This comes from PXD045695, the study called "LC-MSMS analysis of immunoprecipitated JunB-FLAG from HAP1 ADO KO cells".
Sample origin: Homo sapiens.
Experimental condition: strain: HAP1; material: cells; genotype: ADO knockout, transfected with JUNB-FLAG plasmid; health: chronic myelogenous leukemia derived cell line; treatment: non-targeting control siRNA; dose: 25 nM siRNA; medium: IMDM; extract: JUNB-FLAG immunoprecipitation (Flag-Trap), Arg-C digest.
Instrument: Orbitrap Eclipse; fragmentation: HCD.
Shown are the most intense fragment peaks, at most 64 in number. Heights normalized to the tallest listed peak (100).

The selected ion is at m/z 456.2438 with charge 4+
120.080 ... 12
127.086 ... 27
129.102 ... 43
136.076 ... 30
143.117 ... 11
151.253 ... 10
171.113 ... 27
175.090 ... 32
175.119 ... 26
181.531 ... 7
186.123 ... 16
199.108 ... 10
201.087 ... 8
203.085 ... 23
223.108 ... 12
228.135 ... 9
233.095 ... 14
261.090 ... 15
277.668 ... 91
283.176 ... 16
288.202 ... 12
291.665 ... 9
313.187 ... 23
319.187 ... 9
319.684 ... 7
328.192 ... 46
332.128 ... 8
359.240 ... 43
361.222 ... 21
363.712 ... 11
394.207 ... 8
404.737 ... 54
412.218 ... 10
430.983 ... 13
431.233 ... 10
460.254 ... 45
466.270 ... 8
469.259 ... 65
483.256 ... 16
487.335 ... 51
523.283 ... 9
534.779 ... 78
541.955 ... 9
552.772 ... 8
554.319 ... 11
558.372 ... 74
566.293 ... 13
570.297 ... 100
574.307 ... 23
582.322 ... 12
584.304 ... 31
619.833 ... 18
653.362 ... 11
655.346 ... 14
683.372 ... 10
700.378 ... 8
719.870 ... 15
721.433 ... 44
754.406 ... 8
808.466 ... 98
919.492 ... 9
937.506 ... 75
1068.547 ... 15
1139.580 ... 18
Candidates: {"TPGKEAVAMESYAKALR": "almost certain, 99%"}
Calculated mass: 1820.9455 Da
Precursor mass error: +0.3 ppm
Intensity explained: 76%
Bond coverage: 15 of 16
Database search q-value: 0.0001
Protein match: T-complex protein 1 subunit beta (CCT2, P78371)
Precursor neutral mass: 1820.946 Da
Stretches of unproven order: G3-K4
Annotated peaks: [(175.119, "y(1)"), (288.202, "y(2)"), (359.240, "y(3)"), (487.335, "y(4)"), (558.372, "y(5)"), (721.433, "y(6)"), (361.222, "y(6)(2+)"), (808.466, "y(7)"), (404.737, "y(7)(2+)"), (937.506, "y(8)"), (469.259, "y(8)(2+)"), (1068.547, "y(9)"), (534.779, "y(9)(2+)"), (1139.580, "y(10)"), (570.297, "y(10)(2+)"), (619.833, "y(11)(2+)"), (655.346, "y(12)(2+)"), (719.870, "y(13)(2+)"), (541.955, "y(15)(3+)"), (574.307, "y(16)(3+)"), (430.983, "y(16)(4+)"), (199.108, "b(2)"), (584.304, "b(6)"), (683.372, "b(7)"), (754.406, "b(8)"), (919.492, "y(8)-H2O"), (460.254, "y(8)-H2O(2+)"), (566.293, "b(6)-H2O"), (171.113, "a(2)"), (228.135, "a(3)"), (175.090, "int AM-CO"), (186.123, "int GK"), (201.087, "int EA"), (203.085, "int AM"), (233.095, "int ME-CO"), (261.090, "int ME"), (283.176, "int PGK"), (332.128, "int AME"), (412.218, "int PGKE"), (483.256, "int PGKEA"), (582.322, "int PGKEAV"), (136.076, "immonium Y"), (431.233, "y(16)(4+) M+1")]